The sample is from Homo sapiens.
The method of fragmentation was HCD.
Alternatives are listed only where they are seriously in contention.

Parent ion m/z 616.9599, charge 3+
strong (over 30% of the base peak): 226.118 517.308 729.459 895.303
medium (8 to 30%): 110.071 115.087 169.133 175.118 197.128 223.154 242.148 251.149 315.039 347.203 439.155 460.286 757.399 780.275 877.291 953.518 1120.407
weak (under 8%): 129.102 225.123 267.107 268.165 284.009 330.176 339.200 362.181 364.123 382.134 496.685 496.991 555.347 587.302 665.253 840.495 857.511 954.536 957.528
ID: HEDGPEDDPQLVGITAR - 99%
Calculated monoisotopic mass: 1847.8650 Da; Intensity explained: 72%; Protein match: Porphobilinogen deaminase (HMBS, P08397); Species: Homo sapiens; Neutral mass: 1847.858 Da; Order not shown by the fragments: H1-E2, P5-E6, L11-V12, T15-A16
Assigned peaks: 517.31 = y5 | 895.30 = b8 | 226.12 = internal-PQ | 729.46 = y7 | 110.07 = Imm-H | 1120.41 = b10 | 175.12 = y1 | 347.20 = y3 | 460.29 = y4 | 439.16 = b4 | 242.15 = internal-QL | 877.29 = b8-H2O | 780.28 = b7 | 665.25 = b6 | 364.12 = b3-H2O | 339.20 = internal-PQL | 840.50 = y8-NH3 | 857.51 = y8 | 382.13 = b3 | 496.69 = b9^2+ | 330.18 = y3-NH3 | 267.11 = b2